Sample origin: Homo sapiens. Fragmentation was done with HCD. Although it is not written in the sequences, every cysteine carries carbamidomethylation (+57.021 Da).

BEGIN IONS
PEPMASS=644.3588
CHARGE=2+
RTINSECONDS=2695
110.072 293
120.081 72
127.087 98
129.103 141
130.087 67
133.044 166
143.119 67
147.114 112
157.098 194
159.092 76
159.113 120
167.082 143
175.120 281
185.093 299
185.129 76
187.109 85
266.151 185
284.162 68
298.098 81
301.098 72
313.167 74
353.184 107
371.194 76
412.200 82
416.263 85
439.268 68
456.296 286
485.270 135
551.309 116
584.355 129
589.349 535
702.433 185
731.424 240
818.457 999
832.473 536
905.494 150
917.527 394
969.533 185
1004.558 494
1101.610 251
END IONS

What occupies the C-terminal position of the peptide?
Arginine (R).

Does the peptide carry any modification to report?
No reportable modification.

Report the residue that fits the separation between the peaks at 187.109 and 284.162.
Between the peaks lies a gap of 97.053, matching proline (P), for which the residue mass is 97.053.

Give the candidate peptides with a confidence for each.
VSPSVSFQPLAR
Confidence: 99%

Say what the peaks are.
y1 175.120
y4 456.296
y5 584.355
y6 731.424
y7 818.457
y8 917.527
y9 1004.558
y10 1101.610
y10++ 551.309
b2 187.109
b3 284.162
b4 371.194
y4-NH3 439.268
b3-H2O 266.151
b4-H2O 353.184
a2 159.113
internal SP-CO 157.098
internal SP-H2O 167.082
internal SP 185.093
internal LA 185.129
Imm-F 120.081

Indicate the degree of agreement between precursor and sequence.
Calc. m/z 644.3564, error +3.7 ppm.

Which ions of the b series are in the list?
b2, b3 and b4.

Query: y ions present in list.
y1, y4, y5, y6, y7, y8, y9 and y10.

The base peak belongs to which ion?
m/z 818.457 represents y7, namely the last 7 residues (SFQPLAR), charge 1+.